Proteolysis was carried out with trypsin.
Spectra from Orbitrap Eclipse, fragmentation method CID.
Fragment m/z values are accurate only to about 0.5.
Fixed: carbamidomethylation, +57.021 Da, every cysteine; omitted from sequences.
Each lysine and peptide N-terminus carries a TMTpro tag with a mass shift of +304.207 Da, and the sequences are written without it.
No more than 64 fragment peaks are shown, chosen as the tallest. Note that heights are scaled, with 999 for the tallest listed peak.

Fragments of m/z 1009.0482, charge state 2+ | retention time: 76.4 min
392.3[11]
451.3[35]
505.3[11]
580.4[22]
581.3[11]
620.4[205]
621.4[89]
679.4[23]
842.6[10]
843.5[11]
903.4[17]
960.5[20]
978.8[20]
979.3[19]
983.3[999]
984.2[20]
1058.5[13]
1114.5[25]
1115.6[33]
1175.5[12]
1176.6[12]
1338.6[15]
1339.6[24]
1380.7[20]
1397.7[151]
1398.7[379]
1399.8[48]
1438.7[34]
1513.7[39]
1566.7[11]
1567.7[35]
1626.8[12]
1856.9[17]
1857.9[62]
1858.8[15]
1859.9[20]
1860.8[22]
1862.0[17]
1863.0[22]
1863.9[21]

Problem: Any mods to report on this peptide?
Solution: No modification to report.

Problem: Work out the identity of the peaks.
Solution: {"y1": 451.3, "y2": 580.4, "y3": 679.4, "y8": 1114.5, "y10": 1397.7, "b1": 392.3, "b3": 620.4, "b5": 903.4, "b6": 960.5, "b9": 1175.5, "b10": 1338.6, "y10-17": 1380.7, "y2 iso1": 581.3, "b3 iso1": 621.4}

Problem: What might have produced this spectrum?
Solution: SIDPWGGSAYVEK (99%)

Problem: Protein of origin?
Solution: methylmalonyl-CoA mutase (KY5_0406, A0A291Q1Q7), residues 402 to 414.

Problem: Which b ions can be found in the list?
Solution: b1, b3, b5, b6, b9 and b10.